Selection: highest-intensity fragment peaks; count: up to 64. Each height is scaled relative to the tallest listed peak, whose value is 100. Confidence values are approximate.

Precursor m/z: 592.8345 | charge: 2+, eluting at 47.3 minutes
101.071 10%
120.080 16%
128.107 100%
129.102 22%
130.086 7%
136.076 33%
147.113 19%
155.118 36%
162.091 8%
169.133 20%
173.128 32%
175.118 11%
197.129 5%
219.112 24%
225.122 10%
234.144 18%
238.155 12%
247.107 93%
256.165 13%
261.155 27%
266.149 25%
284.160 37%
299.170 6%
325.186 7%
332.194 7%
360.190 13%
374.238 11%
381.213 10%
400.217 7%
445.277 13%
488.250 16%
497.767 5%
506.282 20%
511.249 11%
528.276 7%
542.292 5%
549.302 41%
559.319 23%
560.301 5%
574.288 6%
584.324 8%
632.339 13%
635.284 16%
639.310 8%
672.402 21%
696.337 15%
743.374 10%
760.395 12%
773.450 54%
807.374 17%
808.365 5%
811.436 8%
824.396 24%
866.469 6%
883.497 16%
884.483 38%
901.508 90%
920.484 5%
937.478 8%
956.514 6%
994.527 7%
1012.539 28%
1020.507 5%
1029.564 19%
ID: (ac)-LQQTLNALNK
How sure: near certain, 99%
PTMs: acetylation on the N-terminus; Formula: C51H89N15O17; Calculated monoisotopic mass: 1183.6561 Da; Precursor error: -1.4 ppm; Share of listed intensity explained: 51%; Bonds covered: 9 of 9
Fragment annotation:
101.071  imm. Q
128.107  a1
129.102  y1-H2O
130.086  y1-NH3
147.113  y1
256.165  a2
261.155  y2
266.149  b2-H2O
284.160  b2
299.170  int. LNA
374.238  y3
400.217  int. TLNA
445.277  y4
506.282  y9-H2O++
542.292  y5-NH3
559.319  y5
584.324  precursor-NH3++
672.402  y6
773.450  y7
811.436  b7
883.497  y8-H2O
884.483  y8-NH3
901.508  y8
1012.539  y9-NH3
1029.564  y9

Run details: Sample from Homo sapiens. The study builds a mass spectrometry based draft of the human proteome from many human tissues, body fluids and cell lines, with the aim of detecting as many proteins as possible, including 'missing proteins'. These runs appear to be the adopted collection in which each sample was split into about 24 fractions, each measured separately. The enzyme used for digestion was trypsin. How were the ions fragmented? By HCD.